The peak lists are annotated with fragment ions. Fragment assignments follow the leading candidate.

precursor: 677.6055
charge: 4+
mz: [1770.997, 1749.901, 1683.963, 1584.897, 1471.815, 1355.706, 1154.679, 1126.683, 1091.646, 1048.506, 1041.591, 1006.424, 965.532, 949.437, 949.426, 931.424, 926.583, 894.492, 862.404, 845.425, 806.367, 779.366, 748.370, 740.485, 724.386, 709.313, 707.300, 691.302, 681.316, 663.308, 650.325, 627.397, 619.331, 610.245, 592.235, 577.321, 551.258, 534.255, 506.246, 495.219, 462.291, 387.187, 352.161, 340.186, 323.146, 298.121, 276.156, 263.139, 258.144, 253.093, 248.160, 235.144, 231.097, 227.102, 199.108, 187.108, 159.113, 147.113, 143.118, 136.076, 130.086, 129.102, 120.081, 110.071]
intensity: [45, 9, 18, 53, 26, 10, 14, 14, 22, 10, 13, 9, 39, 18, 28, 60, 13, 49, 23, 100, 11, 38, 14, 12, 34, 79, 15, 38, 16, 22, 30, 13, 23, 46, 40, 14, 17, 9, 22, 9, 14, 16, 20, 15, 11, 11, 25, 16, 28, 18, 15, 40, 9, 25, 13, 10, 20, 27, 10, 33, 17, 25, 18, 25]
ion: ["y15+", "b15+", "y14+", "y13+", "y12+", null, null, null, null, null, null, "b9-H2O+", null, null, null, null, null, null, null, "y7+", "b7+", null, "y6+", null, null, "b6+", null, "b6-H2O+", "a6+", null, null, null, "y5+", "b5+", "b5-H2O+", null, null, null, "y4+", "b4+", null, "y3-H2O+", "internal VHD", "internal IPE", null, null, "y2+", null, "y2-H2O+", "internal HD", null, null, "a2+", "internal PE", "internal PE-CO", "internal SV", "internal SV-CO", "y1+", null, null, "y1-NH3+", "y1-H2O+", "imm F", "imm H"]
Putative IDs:
  EEVHDVPMSVIIRPFIPELTEEK, 0.99
PTMs: none; Precursor mass error: -0.4 ppm; Backbone bonds with an ion: 15 of 22; Source protein: Sulfiredoxin (LOC118262923, A0A2H1VBY6); Residues: 29-51; Observed mass: 2706.393 Da; Residues the ladder does not order: E1-H4, I12-F15, T20-E21

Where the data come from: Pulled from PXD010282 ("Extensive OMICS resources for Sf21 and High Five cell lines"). Organisms in this study: Spodoptera frugiperda and Trichoplusia ni. Proteolytic enzyme: trypsin. Peaks come from MaxQuant's processed lists, in which most multiply charged fragments are given as 1+.